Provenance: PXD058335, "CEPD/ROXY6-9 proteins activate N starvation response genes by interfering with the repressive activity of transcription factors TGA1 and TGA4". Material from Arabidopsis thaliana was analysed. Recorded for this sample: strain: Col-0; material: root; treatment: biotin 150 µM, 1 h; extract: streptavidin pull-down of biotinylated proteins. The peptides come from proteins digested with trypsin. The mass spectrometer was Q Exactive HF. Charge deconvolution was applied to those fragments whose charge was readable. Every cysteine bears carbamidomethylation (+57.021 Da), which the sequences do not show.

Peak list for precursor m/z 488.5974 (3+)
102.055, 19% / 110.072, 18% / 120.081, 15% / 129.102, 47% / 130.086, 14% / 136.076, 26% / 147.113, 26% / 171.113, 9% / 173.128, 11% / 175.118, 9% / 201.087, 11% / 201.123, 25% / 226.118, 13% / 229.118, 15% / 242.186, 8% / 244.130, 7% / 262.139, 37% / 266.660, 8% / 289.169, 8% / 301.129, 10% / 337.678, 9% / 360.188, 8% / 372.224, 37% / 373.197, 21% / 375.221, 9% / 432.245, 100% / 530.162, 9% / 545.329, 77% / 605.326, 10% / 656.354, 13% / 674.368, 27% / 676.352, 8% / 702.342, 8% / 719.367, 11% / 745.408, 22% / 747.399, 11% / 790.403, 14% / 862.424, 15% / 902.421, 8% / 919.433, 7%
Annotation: 147.113 (y1), 262.139 (y2), 375.221 (y3), 432.245 (y4), 545.329 (y5), 674.368 (y6), 745.408 (y7), 242.186 (b2), 605.326 (b5), 719.367 (b6), 360.188 (b6(2+)), 790.403 (b7), 129.102 (y1-H2O), 130.086 (y1-NH3), 244.130 (y2-H2O), 656.354 (y6-H2O), 702.342 (b6-NH3), 902.421 (b8-NH3), 171.113 (internal-IG), 201.087 (internal-AE), 201.123 (internal-LD-CO), 229.118 (internal-LD), 102.055 (imm. E), 136.076 (imm. Y)
Interpretation: LKEYANAEIGLDK (prob. 0.99)
Calculated mass: 1462.7668 Da
Backbone bonds with an ion: 9 of 12
Protein: T-complex protein 1 subunit theta (CCT8, Q94K05)
Order not fixed by the main ion series: L1-K2, E3-A5